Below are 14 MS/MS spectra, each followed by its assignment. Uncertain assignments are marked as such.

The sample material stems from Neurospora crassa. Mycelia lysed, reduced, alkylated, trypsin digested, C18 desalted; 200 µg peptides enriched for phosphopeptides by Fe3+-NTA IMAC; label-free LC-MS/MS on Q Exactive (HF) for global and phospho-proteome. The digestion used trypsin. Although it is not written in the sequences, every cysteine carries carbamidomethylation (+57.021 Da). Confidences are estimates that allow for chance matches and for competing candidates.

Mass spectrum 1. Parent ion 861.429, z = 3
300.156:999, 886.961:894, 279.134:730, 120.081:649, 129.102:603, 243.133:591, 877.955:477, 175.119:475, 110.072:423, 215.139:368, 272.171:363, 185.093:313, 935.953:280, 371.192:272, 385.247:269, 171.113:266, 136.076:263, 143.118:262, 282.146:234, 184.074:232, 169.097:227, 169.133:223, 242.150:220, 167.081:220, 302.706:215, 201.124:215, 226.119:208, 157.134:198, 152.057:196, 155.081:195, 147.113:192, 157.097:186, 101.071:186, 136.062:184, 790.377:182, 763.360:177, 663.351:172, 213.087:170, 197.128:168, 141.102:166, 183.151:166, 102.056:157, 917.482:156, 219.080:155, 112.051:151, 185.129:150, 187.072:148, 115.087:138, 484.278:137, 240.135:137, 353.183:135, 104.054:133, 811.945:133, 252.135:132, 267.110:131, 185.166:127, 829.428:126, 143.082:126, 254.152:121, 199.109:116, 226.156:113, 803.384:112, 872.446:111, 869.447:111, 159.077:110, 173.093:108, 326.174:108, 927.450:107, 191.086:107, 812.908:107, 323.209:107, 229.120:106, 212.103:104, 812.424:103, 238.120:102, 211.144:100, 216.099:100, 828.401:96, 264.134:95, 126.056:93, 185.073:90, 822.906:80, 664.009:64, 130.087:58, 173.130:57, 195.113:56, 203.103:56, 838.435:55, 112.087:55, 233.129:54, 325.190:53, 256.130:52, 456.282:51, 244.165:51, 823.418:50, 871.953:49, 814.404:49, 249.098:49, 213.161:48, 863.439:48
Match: IEGIAIDPPSSSSSLLS[+79.9663]SSRLGSGGK
Estimated probability: 0.35
Alternatives: IEGIAIDPPSSSSSLLSSSRLGS[+79.9663]GGK (0.20); IEGIAIDPPSSSSSLLSS[+79.9663]SRLGSGGK (0.15); IEGIAIDPPSSSSSLLSSS[+79.9663]RLGSGGK (0.10); other (0.20)
Fragment assignments for the leading candidate: 102.056 imm(E), 112.087 imm(R-NH3), 129.102 y1-H2O, 130.087 y1-NH3, 147.113 y1, 215.139 a2, 242.150 internal GIA, 243.133 b2, 282.146 b3-H2O, 300.156 b3, 326.174 internal IDP, 371.192 internal EGIA, 456.282 a5, 484.278 b5, 838.435 y18-H3PO4++, 886.961 y19-H3PO4++, 917.482 y10-H3PO4, 935.953 y19++

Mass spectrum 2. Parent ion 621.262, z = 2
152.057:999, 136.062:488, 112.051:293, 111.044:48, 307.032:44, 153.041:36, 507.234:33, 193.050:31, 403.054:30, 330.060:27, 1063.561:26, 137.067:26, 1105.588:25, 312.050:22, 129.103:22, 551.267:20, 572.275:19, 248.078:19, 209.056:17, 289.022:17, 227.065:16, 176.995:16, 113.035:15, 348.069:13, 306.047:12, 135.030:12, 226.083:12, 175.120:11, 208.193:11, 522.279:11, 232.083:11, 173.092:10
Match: unidentified

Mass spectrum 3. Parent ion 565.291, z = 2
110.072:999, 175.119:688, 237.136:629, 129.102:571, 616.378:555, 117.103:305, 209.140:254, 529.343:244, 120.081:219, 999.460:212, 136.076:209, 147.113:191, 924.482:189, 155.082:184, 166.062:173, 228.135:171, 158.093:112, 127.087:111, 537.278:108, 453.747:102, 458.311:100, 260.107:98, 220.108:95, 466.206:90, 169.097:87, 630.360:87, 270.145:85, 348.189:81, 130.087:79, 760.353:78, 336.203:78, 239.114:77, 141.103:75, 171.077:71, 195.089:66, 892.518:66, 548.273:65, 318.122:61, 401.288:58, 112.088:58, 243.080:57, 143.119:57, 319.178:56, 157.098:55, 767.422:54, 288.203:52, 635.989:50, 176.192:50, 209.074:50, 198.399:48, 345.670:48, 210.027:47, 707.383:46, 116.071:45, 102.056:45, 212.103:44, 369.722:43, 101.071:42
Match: no confident match

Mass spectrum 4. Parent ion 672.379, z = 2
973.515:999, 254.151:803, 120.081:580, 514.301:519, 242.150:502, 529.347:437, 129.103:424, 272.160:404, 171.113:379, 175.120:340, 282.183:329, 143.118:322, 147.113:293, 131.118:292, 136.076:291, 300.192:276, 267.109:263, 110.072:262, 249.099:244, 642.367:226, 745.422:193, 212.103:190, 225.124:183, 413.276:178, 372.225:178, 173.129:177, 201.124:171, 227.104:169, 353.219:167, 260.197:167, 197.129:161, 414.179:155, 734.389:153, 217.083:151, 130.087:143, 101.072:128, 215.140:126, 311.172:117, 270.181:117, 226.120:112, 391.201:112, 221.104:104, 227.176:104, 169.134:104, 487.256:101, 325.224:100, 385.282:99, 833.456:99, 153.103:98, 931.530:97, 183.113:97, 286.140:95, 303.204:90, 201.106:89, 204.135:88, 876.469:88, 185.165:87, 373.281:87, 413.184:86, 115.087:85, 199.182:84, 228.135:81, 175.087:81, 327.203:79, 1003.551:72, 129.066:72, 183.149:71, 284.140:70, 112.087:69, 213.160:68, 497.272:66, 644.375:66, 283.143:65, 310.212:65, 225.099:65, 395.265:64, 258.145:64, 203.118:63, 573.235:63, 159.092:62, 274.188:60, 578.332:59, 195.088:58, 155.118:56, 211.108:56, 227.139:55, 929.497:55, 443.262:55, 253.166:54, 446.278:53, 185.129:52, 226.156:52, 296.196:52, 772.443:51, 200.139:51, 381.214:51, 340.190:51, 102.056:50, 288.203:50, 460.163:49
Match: none found

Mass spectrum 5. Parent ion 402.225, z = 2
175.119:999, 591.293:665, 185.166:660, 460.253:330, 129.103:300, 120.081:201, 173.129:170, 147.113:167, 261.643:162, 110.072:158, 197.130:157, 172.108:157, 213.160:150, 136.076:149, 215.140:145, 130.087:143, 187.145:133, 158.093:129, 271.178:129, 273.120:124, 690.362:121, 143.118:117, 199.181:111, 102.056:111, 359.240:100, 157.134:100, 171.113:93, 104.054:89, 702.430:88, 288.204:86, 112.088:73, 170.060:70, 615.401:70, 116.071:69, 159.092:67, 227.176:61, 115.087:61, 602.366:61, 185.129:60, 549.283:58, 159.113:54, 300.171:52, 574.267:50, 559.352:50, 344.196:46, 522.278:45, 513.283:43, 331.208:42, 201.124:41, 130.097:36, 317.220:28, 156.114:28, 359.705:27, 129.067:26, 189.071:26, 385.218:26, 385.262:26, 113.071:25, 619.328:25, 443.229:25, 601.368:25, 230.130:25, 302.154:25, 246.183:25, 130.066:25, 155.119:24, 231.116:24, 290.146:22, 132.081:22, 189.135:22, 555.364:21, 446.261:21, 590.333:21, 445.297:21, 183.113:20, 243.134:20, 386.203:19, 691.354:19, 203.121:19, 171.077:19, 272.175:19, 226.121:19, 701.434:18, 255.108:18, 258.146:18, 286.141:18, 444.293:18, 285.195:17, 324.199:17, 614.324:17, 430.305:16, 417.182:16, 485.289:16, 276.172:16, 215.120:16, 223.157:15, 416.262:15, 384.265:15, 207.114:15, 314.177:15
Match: LVMGLDR
Estimated probability: 0.85
Alternatives: other (0.15)
Modifications: none
Fragment assignments: 104.054 imm(M), 112.088 imm(R-NH3), 143.118 internal GL-CO, 158.093 y1-NH3, 171.113 internal GL, 175.119 y1, 185.166 a2, 189.071 internal MG, 203.121 internal VM-CO, 213.160 b2, 231.116 internal VM, 273.120 y2-NH3, 286.141 internal GLD, 290.146 y2, 302.154 internal MGL, 385.218 y3-H2O, 386.203 y3-NH3, 417.182 internal MGLD, 443.229 y4-NH3, 460.253 y4, 574.267 y5-NH3, 591.293 y5, 690.362 y6

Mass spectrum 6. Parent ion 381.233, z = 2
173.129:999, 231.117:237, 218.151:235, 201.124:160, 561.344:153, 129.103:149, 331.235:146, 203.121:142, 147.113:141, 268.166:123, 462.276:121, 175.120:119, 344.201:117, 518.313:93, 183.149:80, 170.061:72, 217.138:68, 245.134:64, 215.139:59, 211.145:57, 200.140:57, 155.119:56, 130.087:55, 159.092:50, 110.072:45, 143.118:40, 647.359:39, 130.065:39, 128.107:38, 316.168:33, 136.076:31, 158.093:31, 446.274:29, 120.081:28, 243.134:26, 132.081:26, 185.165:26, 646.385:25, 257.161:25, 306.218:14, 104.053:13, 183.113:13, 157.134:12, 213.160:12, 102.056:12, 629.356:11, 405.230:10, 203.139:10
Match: SLVMLAK
Estimated probability: 0.90
Modifications: none
Fragment assignments: 104.053 imm(M), 129.103 y1-H2O, 130.087 y1-NH3, 147.113 y1, 173.129 a2, 183.113 b2-H2O, 185.165 internal LV-CO, 200.140 y2-H2O, 201.124 b2, 203.121 internal VM-CO, 213.160 internal LV, 217.138 internal ML-CO, 218.151 y2, 231.117 internal VM, 245.134 internal ML, 316.168 internal MLA, 331.235 y3, 344.201 internal LVM, 462.276 y4, 561.344 y5

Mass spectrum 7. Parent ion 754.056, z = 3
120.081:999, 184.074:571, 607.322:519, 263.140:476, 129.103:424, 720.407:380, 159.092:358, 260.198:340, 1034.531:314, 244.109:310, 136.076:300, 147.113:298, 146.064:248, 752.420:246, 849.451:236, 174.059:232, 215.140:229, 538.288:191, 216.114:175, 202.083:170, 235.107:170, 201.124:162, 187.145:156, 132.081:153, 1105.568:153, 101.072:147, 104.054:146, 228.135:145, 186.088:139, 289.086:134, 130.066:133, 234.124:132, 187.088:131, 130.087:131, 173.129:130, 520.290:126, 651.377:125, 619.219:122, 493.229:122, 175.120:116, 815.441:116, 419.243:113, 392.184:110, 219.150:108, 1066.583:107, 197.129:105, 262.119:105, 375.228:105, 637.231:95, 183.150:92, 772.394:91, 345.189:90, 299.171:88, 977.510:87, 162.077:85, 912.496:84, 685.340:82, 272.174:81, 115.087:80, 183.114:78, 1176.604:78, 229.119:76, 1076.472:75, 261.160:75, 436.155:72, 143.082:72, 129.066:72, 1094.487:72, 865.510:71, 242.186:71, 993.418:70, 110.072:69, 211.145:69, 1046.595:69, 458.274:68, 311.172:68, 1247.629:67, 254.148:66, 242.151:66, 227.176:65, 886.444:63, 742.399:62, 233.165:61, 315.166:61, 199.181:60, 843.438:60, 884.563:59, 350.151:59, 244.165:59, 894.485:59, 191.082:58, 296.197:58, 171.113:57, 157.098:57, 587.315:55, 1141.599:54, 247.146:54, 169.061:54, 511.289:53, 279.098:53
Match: none found

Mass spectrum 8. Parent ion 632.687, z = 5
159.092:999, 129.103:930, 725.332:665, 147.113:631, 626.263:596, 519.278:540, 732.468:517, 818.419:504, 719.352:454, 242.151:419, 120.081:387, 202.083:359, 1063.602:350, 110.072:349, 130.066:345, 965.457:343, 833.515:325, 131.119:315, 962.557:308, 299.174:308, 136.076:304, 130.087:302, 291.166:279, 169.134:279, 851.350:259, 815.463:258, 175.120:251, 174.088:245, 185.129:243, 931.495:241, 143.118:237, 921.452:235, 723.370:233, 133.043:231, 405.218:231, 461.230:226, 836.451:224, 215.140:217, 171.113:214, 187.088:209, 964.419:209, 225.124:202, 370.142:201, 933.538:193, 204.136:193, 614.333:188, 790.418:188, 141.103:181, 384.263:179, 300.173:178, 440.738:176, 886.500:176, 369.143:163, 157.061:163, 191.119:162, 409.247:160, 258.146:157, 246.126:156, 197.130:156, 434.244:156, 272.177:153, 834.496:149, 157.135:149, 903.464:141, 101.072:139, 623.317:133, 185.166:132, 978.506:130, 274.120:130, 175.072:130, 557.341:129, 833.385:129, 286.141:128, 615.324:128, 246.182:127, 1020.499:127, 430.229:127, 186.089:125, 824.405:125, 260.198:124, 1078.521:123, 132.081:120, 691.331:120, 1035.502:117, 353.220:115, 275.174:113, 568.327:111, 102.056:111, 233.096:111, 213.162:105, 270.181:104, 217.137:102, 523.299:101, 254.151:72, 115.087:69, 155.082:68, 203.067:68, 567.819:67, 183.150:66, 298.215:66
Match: unknown

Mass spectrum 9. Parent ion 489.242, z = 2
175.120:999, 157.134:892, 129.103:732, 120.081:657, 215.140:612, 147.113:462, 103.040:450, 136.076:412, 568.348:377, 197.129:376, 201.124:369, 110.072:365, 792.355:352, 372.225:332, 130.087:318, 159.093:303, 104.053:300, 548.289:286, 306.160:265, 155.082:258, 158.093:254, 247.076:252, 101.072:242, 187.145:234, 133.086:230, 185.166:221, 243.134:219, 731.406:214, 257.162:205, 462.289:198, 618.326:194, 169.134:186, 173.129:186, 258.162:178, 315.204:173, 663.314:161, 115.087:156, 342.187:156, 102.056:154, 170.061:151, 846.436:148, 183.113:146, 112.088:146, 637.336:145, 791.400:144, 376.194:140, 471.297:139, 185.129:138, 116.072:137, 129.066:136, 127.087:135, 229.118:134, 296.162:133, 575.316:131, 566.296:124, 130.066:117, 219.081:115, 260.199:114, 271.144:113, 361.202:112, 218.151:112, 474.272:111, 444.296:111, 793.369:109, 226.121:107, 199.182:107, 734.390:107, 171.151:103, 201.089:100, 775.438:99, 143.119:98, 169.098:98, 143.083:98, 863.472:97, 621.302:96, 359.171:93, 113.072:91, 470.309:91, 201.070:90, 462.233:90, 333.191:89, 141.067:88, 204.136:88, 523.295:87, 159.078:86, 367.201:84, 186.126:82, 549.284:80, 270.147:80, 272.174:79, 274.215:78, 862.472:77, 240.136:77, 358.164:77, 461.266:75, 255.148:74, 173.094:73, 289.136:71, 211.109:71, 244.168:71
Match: MDLELSNR
Estimated probability: 0.75
Alternatives: other (0.25)
Fragment assignments: 102.056 imm(E), 104.053 imm(M), 112.088 imm(R-NH3), 158.093 y1-NH3, 175.120 y1, 219.081 a2, 247.076 b2, 359.171 y3-NH3, 376.194 y3, 618.326 y5, 731.406 y6, 846.436 y7

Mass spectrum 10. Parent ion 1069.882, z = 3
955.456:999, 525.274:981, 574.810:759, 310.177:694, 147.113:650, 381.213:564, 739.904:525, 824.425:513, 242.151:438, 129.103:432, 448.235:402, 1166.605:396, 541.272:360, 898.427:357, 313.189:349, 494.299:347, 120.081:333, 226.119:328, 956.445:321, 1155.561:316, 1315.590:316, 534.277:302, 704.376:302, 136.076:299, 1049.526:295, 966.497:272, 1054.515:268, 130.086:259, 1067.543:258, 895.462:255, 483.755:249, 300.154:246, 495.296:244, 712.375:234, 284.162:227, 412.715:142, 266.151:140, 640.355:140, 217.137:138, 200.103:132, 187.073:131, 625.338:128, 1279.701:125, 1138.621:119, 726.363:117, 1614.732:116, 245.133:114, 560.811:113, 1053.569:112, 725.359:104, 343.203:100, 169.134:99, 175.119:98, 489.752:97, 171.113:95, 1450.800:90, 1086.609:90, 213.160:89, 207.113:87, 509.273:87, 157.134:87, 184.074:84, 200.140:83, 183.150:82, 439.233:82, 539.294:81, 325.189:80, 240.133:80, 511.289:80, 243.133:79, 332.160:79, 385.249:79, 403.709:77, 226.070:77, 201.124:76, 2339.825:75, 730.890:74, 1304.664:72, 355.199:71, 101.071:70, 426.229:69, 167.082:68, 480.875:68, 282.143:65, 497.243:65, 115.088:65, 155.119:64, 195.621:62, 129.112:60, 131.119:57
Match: unknown

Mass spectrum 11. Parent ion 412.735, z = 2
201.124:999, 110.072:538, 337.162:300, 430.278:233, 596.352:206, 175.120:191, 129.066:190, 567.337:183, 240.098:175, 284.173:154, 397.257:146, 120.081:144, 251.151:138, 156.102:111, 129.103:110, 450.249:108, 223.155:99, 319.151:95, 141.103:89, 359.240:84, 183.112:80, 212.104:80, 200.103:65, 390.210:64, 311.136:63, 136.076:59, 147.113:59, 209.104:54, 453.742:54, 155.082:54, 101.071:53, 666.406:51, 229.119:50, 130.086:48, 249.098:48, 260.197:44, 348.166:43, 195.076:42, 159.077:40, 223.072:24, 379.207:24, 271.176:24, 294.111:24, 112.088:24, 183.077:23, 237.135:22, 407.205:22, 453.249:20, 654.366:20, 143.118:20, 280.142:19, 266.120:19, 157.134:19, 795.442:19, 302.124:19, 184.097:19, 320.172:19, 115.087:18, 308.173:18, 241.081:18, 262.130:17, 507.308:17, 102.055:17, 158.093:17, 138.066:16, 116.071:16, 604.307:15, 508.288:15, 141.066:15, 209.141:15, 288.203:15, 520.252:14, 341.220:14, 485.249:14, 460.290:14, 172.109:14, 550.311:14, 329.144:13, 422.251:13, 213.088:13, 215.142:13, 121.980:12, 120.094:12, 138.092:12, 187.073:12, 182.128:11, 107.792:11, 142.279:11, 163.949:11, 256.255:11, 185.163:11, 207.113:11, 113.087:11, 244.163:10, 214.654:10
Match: no reliable match

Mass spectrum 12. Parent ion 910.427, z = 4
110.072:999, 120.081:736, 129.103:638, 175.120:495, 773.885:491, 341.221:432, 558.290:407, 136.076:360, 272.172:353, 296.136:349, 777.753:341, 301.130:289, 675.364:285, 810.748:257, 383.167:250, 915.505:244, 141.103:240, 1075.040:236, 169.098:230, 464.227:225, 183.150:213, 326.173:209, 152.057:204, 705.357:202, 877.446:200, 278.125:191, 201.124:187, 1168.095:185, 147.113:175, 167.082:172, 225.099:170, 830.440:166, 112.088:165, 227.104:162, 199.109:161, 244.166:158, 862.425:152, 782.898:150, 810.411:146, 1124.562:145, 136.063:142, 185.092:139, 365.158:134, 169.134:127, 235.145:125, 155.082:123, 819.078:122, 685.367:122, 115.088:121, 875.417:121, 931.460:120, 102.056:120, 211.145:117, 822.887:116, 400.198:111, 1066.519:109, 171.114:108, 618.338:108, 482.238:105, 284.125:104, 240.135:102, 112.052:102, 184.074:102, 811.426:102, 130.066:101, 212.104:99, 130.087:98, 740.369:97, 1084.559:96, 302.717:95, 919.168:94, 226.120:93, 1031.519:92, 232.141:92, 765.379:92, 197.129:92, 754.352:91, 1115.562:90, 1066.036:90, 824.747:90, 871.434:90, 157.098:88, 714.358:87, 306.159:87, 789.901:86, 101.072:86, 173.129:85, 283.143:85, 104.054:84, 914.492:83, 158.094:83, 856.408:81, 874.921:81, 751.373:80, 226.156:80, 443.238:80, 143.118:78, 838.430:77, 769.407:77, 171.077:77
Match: no peptide assigned

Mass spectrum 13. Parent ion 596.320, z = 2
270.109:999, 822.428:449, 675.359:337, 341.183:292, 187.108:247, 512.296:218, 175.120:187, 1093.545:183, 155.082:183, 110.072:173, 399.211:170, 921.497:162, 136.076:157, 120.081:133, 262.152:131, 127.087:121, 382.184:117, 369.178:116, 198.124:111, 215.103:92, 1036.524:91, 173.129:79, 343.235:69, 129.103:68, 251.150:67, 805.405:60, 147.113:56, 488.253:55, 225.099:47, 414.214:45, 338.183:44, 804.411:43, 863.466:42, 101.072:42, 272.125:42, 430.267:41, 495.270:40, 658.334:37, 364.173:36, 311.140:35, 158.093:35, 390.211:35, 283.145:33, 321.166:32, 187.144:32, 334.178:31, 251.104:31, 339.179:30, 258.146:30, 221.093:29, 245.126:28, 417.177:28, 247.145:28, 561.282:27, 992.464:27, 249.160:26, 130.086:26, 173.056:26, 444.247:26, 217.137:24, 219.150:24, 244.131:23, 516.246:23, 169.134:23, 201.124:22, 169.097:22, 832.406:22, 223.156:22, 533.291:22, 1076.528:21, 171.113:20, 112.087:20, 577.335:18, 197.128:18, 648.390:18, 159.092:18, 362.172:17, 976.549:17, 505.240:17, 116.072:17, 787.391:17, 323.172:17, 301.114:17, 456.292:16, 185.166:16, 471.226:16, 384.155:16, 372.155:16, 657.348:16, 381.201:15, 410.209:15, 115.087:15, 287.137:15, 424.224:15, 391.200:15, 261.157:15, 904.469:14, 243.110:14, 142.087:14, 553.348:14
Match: unassigned

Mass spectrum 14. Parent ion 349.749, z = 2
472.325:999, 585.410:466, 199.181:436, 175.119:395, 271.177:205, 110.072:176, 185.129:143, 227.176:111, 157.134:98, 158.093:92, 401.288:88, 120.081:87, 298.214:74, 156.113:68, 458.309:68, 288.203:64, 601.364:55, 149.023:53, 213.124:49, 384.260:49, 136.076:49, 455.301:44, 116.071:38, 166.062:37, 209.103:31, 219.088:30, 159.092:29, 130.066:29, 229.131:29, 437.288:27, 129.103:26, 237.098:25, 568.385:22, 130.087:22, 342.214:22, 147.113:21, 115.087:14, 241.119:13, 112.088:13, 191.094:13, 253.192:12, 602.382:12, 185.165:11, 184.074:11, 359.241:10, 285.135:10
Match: unassigned